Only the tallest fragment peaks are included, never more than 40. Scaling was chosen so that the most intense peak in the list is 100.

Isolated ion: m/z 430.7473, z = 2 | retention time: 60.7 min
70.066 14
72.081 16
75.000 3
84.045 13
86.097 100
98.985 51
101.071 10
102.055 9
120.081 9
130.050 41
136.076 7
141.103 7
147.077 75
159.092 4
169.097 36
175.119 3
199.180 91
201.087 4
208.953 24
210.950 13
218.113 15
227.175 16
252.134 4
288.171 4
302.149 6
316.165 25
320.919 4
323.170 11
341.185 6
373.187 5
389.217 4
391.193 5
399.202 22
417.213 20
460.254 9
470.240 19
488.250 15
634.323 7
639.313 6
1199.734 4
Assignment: LIPAFTAQ
Probability: 40%
Fragment annotation: 147.077 y1, 218.113 y2, 634.323 y6, 227.175 b2, 130.050 y1-NH3, 201.087 y2-NH3, 199.180 a2, 141.103 int(PA-CO), 169.097 int(PA), 316.165 int(PAF), 417.213 int(PAFT), 488.250 int(PAFTA), 70.066 imm P, 84.045 imm Q-NH3, 86.097 imm L/I, 101.071 imm Q, 120.081 imm F

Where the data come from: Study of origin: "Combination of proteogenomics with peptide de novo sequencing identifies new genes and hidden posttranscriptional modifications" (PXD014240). organism=Sordaria macrospora. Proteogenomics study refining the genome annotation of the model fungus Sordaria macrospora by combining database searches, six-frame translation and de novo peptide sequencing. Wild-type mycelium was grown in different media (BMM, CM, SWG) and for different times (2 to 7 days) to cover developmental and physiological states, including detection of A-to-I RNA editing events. Peptides were generated by digestion with trypsin.